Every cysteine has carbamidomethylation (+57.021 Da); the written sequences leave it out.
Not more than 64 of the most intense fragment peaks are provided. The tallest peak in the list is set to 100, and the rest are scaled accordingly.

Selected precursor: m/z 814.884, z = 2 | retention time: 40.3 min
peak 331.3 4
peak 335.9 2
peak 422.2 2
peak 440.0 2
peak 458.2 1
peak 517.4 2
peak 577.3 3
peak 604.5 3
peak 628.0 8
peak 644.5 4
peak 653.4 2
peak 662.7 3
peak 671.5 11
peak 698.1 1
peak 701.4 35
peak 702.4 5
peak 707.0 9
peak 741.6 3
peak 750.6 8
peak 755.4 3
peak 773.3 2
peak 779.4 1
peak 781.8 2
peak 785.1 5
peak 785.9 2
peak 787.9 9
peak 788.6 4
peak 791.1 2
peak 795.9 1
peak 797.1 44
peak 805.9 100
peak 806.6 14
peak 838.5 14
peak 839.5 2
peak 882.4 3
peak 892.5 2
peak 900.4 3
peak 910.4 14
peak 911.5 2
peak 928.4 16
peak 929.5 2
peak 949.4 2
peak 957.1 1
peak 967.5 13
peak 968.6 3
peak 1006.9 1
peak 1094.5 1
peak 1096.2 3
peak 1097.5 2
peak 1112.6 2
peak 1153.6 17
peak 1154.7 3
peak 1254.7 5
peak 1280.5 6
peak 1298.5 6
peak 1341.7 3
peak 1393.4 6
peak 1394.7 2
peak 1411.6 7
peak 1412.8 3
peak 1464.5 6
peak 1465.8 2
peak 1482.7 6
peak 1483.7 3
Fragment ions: 331.3 y3, 517.4 y4, 604.5 y5, 701.4 y6, 838.5 y7, 967.5 y8, 1153.6 y10, 577.3 y10++, 1254.7 y11, 628.0 y11++, 1341.7 y12, 671.5 y12++, 707.0 y13++, 750.6 y14++, 928.4 b9, 1298.5 b12, 1411.6 b13, 1482.7 b14, 949.4 y8-H2O, 1394.7 y13-H2O, 458.2 b5-H2O, 773.3 b8-H2O, 910.4 b9-H2O, 1094.5 b11-H2O, 1280.5 b12-H2O, 900.4 a9, 805.9 prec-H2O++, 702.4 y6 M+1, 839.5 y7 M+1, 911.5 b9-H2O M+1, 929.5 b9 M+1, 968.6 y8 M+1, 1154.7 y10 M+1, 1483.7 b14 M+1
Peptide candidates:
  ESASTGEEHPSWIAK - 0.99
Modifications: none
Molecular formula: C70H105N19O26
Intensity explained: 70%
Backbone bonds with an ion: 13 of 14
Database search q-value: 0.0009
Protein: Bud site selection protein 22 (BUD22, Q04347)
Stretches of unproven order: G6-E7

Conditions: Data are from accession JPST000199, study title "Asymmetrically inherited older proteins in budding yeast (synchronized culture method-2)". This sample is of Saccharomyces cerevisiae origin. Sample details: run type: fraction series; material: mother cells; time: one synchronized cell cycle from virgin G1 cells; fraction: 4. Protein digestion was performed with trypsin. Measured on LTQ Orbitrap. Fragment m/z values are accurate only to about 0.5.